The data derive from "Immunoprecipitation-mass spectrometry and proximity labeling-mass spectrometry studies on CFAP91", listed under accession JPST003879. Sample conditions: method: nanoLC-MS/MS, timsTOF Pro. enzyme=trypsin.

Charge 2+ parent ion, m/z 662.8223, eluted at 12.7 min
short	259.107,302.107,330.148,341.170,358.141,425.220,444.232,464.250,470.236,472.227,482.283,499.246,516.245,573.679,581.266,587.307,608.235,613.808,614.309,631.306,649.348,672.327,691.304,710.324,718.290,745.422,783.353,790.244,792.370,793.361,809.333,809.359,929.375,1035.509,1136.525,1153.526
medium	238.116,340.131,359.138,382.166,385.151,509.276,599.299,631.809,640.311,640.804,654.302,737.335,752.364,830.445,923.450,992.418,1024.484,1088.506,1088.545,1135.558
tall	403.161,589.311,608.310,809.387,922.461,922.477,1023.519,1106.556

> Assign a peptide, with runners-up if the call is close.
[Carbamidomethyl]-PM[Oxidation]TLGYWDIR (confidence 0.85)

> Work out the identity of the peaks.
238.116: b2-64, 385.151: b3-18, 403.161: b3, 516.245: b4, 589.311: y4, 654.302: prec-17^2+, 672.327: b6-64, 752.364: y5, 792.370: y6-17, 809.387: y6, 922.477: y7, 1023.519: y8, 1106.556: y9-64, 1153.526: y9-17

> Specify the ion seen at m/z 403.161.
The m/z 403.161 peak is b3, meaning the first 3 residues (PMT), charge 1+.

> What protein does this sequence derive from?
Glutathione S-transferase Mu 4 (Gstm4, Q8R5I6), residues 2 to 11; the same sequence is also encoded elsewhere (other genes: 3).

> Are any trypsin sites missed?
No, none.

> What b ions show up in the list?
b3 and b4.